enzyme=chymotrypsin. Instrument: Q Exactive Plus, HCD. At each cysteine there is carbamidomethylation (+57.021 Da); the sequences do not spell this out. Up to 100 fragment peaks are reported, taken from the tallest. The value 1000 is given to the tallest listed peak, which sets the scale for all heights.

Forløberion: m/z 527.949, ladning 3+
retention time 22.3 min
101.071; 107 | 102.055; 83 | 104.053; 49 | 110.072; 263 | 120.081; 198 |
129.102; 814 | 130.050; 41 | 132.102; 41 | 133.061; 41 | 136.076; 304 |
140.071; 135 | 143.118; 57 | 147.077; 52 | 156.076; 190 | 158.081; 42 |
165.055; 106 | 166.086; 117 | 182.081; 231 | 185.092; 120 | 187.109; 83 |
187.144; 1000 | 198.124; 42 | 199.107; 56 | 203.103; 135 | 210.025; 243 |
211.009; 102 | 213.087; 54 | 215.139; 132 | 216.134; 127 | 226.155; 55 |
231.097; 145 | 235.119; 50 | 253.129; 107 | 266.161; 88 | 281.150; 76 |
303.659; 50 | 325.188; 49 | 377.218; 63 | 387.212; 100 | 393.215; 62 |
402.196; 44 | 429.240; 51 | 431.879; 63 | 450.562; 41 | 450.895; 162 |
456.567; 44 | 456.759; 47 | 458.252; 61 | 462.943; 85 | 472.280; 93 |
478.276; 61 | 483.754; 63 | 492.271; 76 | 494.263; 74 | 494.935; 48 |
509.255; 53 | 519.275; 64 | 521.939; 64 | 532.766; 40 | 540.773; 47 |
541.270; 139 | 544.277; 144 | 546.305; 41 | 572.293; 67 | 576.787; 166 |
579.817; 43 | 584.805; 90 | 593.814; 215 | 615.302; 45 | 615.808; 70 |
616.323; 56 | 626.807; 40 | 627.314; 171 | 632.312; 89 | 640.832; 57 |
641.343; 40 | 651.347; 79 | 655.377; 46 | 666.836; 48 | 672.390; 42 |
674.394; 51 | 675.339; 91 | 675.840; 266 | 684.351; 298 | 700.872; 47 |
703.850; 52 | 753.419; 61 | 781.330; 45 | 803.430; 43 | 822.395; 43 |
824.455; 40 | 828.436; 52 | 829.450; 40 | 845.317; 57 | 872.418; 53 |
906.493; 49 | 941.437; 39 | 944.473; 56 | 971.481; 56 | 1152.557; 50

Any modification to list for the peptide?
Modifications to report: none.

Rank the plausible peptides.
TLSKADYEKHKVY
Certainty: 99%
Also possible: none close

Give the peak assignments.
182.08  y1 +Y
281.15  y2 +V
546.31  y4 +HK
674.39  y5 +K
803.43  y6 +E
483.75  y7^2+ +Y
541.27  y8^2+ +D
1152.56  y9 +A
576.79  y9^2+
640.83  y10^2+ +K
684.35  y11^2+ +S
456.57  y11^3+
494.26  y12^3+ +L
215.14  b2 +TL
616.32  b6
651.35  b11^2+
700.87  b12^2+ +V
393.22  y6-H2O^2+
532.77  y8-NH3^2+
632.31  y10-NH3^2+
675.34  y11-H2O^2+
675.84  y11-NH3^2+
187.14  a2
521.94  precursor-H2O^3+
402.20  internal SKAD
102.06  imm E
110.07  imm H
136.08  imm Y